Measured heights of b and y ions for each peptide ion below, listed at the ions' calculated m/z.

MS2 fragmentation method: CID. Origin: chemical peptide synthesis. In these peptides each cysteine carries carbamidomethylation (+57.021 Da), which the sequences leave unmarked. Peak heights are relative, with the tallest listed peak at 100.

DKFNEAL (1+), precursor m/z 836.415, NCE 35
244.1292 2 b2
332.1816 2 y3
391.1976 16 b3
446.2245 3 y4
505.2405 9 b4
593.2930 9 y5
634.2831 49 b5
705.3203 100 b6
721.3879 18 y6

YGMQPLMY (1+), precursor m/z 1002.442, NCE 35
313.1216 7 y2
352.1326 1 b3
426.2057 2 y3
480.1911 9 b4
523.2585 71 y4
577.2439 3 b5
651.3171 7 y5
690.3279 28 b6
782.3575 2 y6
821.3685 100 b7
839.3790 3 y7

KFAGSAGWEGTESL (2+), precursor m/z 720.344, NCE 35
219.1339 12 y2
276.1707 4 b2
347.2078 7 b3
348.1765 7 y3
403.2032 1 b8 2+
404.2292 4 b4
449.2242 3 y4
467.7245 4 b9 2+
491.2613 16 b5
496.2352 2 b10 2+
506.2457 15 y5
546.7591 5 b11 2+
562.2984 29 b6
611.2804 33 b12 2+
619.3198 23 b7
635.2883 36 y6
654.7964 100 b13 2+
805.3992 52 b8
821.3676 9 y7
878.3890 23 y8
934.4418 58 b9
949.4261 18 y9
991.4632 12 b10
1036.4581 5 y10
1092.5109 23 b11
1093.4796 31 y11
1164.5167 10 y12
1221.5535 62 b12
1308.5854 2 b13
1311.5852 2 y13

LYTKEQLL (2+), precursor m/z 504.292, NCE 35
245.1860 8 y2
277.1547 32 b2
373.2445 12 y3
378.2024 7 b3
382.2029 5 b6 2+
438.7449 53 b7 2+
447.7502 14 y7 2+
630.3821 7 y5
635.3399 3 b5
731.4298 100 y6
763.3985 16 b6
876.4825 19 b7
894.4931 5 y7

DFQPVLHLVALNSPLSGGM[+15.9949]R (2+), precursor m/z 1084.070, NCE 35
379.1758 2 y3
391.1612 6 b3
436.1973 6 y4
488.2140 8 b4
523.2293 8 y5
524.2662 2 y10 2+
560.8111 8 b10 2+
587.2824 10 b5
609.3190 2 y12 2+
617.3531 5 b11 2+
636.3134 2 y6
665.8610 3 y13 2+
674.3746 2 b12 2+
700.3665 15 b6
717.8906 1 b13 2+
733.3661 34 y7
734.3904 14 y14 2+
766.4170 3 b14 2+
790.9325 9 y15 2+
820.3982 45 y8
822.9590 3 b15 2+
837.4254 47 b7
840.4667 8 y16 2+
866.4750 2 b16 2+
888.9931 100 y17 2+
894.9858 5 b17 2+
923.4965 9 b18 2+
934.4411 66 y9
950.5094 75 b8
953.0224 14 y18 2+
997.0142 13 b19 2+
1026.5566 93 y19 2+
1047.5251 61 y10
1049.5779 97 b9
1118.5623 91 y11
1120.6150 63 b10
1217.6307 80 y12
1233.6990 49 b11
1330.7147 60 y13
1347.7419 29 b12
1434.7739 23 b13
1467.7737 69 y14
1531.8268 2 b14
1580.8577 26 y15
1644.9108 7 b15
1679.9261 6 y16
1731.9429 2 b16
1776.9789 11 y17
1788.9644 1 b17
1845.9857 1 b18
1993.0211 5 b19

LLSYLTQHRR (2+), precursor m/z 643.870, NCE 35
227.1754 18 b2
314.2074 27 b3
331.2201 14 y2
349.1963 9 y5 2+
405.7383 9 y6 2+
468.2790 18 y3
477.2708 14 b4
478.7636 18 b8 2+
487.2700 36 y7 2+
530.7859 45 y8 2+
556.8142 9 b9 2+
587.3280 27 y9 2+
590.3548 45 b5
596.3375 14 y4
691.4025 5 b6
697.3853 14 y5
810.4693 9 y6
956.5200 36 b8
973.5327 5 y7
1060.5647 9 y8
1112.6211 100 b9

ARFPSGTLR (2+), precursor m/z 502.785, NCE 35
175.1190 28 y1
228.1455 33 b2
288.2030 5 y2
315.6821 12 y6 2+
359.1876 6 b7 2+
375.2139 17 b3
389.2507 18 y3
415.7296 3 b8 2+
446.2722 6 y4
467.2669 9 y8 2+
472.2667 17 b4
533.3042 12 y5
559.2987 5 b5
616.3202 6 b6
630.3569 100 y6
717.3679 23 b7
777.4254 86 y7
830.4519 38 b8

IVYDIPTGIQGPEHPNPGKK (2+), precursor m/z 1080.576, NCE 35
429.2820 14 y4
491.2500 21 b4
543.3250 4 y5
604.3341 7 b5
640.3777 27 y6
651.3517 2 y12 2+
679.8624 2 y13 2+
701.3868 2 b6
730.3862 2 y14 2+
760.8908 5 b14 2+
777.4366 11 y7
778.9126 83 y15 2+
802.4345 2 b7
809.4172 2 b15 2+
835.4547 100 y16 2+
859.4560 6 b8
892.9681 14 y17 2+
914.9650 4 b17 2+
972.5400 10 b9
974.4998 31 y18 2+
1003.5320 14 y9
1007.5233 6 b19 2+
1024.0339 4 y19 2+
1060.5535 33 y10
1100.5986 5 b10
1157.6201 4 b11
1188.6119 12 y11
1301.6960 6 y12
1358.7175 10 y13
1383.7155 5 b13
1459.7653 7 y14
1520.7744 25 b14
1556.8180 94 y15
1617.8271 1 b15
1669.9020 2 y16
1731.8701 12 b16

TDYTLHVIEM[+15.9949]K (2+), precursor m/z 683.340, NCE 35
217.0819 1 b2
294.1482 13 y2
380.1452 4 b3
386.7047 3 y6 2+
423.1908 10 y3
443.2468 3 y7 2+
472.2478 6 b8 2+
481.1929 6 b4
493.7706 4 y8 2+
536.2748 25 y4
575.3022 100 y9 2+
594.2770 5 b5
610.2868 1 b10 2+
632.8157 7 y10 2+
635.3433 19 y5
731.3359 14 b6
772.4022 48 y6
830.4043 27 b7
885.4863 18 y7
943.4883 25 b8
986.5339 14 y8
1072.5310 30 b9
1149.5973 5 y9
1219.5664 11 b10

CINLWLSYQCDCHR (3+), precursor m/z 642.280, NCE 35
274.1220 5 b2
388.1649 6 b3
472.2085 1 y3
501.2490 4 b4
519.6976 3 y7 2+
563.2137 10 y8 2+
587.2355 1 y4
619.7557 10 y9 2+
687.3283 2 b5
712.7953 33 y10 2+
747.2661 3 y5
769.3374 12 y11 2+
800.4124 1 b6
826.3588 100 y12 2+
875.3247 2 y6
882.9009 3 y13 2+
887.4444 1 b7
1125.4200 1 y8

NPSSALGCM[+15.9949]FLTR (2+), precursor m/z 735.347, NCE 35
212.1030 1 b2
276.1666 9 y2
299.1350 1 b3
386.1670 3 b4
389.2507 5 y3
422.1962 5 y6 2+
450.7069 2 y7 2+
457.2041 9 b5
507.2490 3 y8 2+
536.3191 9 y4
542.7675 7 y9 2+
570.2882 32 b6
586.2836 3 y10 2+
627.3097 6 b7
629.7996 10 y11 2+
678.3259 29 y12 2+
683.3545 7 y5
787.3403 3 b8
843.3851 21 y6
900.4066 100 y7
934.3757 4 b9
1013.4907 40 y8
1081.4441 4 b10
1084.5278 19 y9
1171.5598 17 y10
1194.5282 11 b11
1258.5918 5 y11
1295.5759 5 b12

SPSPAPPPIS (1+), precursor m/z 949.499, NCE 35
316.1867 4 y3
413.2395 18 y4
510.2922 100 y5
537.2667 2 b6
581.3293 2 y6
634.3195 1 b7
678.3821 9 y7
765.4141 9 y8
844.4564 21 b9

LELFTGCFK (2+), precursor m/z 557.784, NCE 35
243.1339 53 b2
294.1812 4 y2
356.2180 19 b3
436.7204 6 y7 2+
454.2119 4 y3
501.2417 2 y8 2+
503.2864 11 b4
511.2333 21 y4
604.3341 6 b5
612.2810 38 y5
661.3555 2 b6
759.3494 50 y6
821.3862 2 b7
872.4335 100 y7
968.4546 3 b8
1001.4761 4 y8